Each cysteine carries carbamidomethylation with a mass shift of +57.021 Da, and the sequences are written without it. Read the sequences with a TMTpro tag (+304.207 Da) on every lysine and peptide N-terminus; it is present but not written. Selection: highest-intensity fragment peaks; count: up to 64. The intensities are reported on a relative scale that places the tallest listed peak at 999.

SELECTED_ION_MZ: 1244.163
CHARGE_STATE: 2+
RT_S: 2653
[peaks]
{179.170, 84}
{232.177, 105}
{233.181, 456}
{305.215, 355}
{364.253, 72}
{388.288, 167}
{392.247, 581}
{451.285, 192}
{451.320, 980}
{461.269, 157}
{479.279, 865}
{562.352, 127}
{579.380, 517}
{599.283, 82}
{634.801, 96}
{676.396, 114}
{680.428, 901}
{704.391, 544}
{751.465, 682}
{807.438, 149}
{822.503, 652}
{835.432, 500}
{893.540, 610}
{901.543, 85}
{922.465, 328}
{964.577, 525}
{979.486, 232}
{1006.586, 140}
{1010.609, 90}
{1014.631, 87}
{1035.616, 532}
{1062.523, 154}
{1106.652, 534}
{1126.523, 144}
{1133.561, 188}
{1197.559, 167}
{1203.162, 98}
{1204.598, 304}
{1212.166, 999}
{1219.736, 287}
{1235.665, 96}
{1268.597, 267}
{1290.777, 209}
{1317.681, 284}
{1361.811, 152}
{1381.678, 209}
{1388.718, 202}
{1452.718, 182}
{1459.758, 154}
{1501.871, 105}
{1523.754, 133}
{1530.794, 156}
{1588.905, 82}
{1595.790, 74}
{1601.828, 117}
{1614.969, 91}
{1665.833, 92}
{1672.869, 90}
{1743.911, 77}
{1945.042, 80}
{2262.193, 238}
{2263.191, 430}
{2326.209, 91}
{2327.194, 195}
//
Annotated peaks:
mz,ion
451.320,y1 +K
579.380,y2 +Q
680.428,y3 +T
751.465,y4 +A
822.503,y5 +A
893.540,y6 +A
964.577,y7 +A
1035.616,y8 +A
1106.652,y9 +A
1219.736,y10 +L
1290.777,y11 +A
1361.811,y12 +A
392.247,b1 +S
479.279,b2 +S
704.391,b4 +PQ
835.432,b5 +M
922.465,b6 +S
979.486,b7 +G
1126.523,b8 +M[Oxidation]
1197.559,b9 +A
1268.597,b10 +A
1381.678,b11 +L
1452.718,b12 +A
1523.754,b13 +A
1665.833,b15 +AA
562.352,y2-NH3
1501.871,y14-CH4SO
1588.905,y15-CH4SO
1945.042,y18-CH4SO
461.269,b2-H2O
1062.523,b8-CH4SO
1133.561,b9-CH4SO
1204.598,b10-CH4SO
1317.681,b11-CH4SO
1388.718,b12-CH4SO
1459.758,b13-CH4SO
1530.794,b14-CH4SO
1601.828,b15-CH4SO
1672.869,b16-CH4SO
1743.911,b17-CH4SO
364.253,a1
451.285,a2
676.396,a4
807.438,a5
1212.166,p-CH4SO++
305.215,cleaved tag
Top hit: SSPQMSGM[Oxidation]AALAAAAAATQK 99%
Molecular formula: C92[13C]14H181N25[15N]4O34S2
Calculated monoisotopic mass: 2486.3118 Da
Matched intensity: 85%
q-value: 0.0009
Protein match: Host cell factor 1 (HCFC1, P51610)
Species: Homo sapiens
Precursor neutral mass: 2486.311 Da
Termini: one end was not made by the enzyme

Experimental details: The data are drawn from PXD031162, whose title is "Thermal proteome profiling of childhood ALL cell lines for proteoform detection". The biological source of the sample is Homo sapiens. Sample details: material: cells; health: childhood B cell precursor acute lymphoblastic leukemia; extract: soluble protein after heat treatment; fraction: 57. Digestion enzyme: trypsin. MS2 spectra: HCD, acquired on Q Exactive HF.